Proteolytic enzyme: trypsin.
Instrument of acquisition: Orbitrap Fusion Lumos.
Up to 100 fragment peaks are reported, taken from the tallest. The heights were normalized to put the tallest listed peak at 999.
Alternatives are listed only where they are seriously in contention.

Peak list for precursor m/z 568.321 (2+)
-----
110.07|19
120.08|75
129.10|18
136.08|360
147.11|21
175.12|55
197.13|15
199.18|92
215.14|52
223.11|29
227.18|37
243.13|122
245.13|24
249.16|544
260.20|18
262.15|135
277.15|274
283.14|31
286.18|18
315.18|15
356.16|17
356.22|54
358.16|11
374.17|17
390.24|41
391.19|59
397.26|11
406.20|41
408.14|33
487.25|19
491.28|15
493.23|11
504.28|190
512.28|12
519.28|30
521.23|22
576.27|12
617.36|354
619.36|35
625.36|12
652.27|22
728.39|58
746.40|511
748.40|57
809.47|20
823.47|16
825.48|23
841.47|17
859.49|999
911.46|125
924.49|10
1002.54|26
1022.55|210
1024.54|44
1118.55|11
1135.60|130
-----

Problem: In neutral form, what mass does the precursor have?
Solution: 1134.627 Da [(m/z − 1.00728) × 2].

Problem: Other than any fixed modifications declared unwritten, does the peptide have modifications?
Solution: Nope.

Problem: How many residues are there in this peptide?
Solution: Residues: 9.

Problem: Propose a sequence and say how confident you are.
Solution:
- LYLEILESR, confident, 99%

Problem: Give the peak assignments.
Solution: 175.12 y1 +R; 262.15 y2 +S; 391.19 y3 +E; 504.28 y4 +L; 617.36 y5 +I; 746.40 y6 +E; 859.49 y7 +L; 1022.55 y8 +Y; 277.15 b2 +LY; 390.24 b3 +L; 519.28 b4 +E; 245.13 y2-17; 374.17 y3-17; 487.25 y4-17; 728.39 y6-18; 249.16 a2; 491.28 a4; 199.18 internal IL-28; 215.14 internal LE-28; 227.18 internal IL; 243.13 internal LE; 356.22 internal LEI; 406.20 internal YLE; 136.08 imm(Y)